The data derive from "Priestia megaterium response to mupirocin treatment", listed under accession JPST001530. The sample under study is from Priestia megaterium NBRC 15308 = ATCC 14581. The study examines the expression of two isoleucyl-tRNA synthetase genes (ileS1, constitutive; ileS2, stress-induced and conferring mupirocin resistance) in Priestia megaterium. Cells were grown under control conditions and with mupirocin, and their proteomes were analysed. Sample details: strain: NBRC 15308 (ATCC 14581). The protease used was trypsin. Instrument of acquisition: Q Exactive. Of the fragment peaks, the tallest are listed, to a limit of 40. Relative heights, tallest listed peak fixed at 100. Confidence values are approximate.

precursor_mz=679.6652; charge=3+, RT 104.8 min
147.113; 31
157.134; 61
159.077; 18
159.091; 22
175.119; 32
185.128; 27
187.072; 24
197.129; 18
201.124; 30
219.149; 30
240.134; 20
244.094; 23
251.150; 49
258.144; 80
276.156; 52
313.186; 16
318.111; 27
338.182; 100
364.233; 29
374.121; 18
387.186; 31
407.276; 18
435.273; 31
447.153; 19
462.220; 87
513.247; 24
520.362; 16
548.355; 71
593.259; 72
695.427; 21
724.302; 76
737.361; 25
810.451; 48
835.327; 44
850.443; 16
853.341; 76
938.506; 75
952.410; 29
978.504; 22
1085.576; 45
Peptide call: AILHLFDQFVEMMGEEK (secure)
Molecular formula: C92H141N21O27S2 | Theoretical neutral mass: 2035.9747 Da | Error: -0.5 ppm | Matched intensity: 78% | Bonds covered: 13 of 16 | Order taken from the database: A1-I2, L3-H4, G14-E15
Annotated peaks: {"y1": 147.11, "a2": 157.13, "internal GE-CO": 159.08, "b2": 185.13, "internal GE": 187.07, "internal DQ": 244.09, "internal LH": 251.15, "y2-H2O": 258.14, "y2": 276.16, "internal MGE": 318.11, "internal ILH": 364.23, "y3-H2O": 387.19, "a4": 407.28, "b4": 435.27, "internal MGEE": 447.15, "y4": 462.22, "internal HLFD": 513.25, "a5": 520.36, "b5": 548.36, "y5": 593.26, "b6": 695.43, "y6": 724.30, "b7": 810.45, "y7-H2O": 835.33, "y7": 853.34, "b8": 938.51, "y8": 952.41, "b9": 1085.58}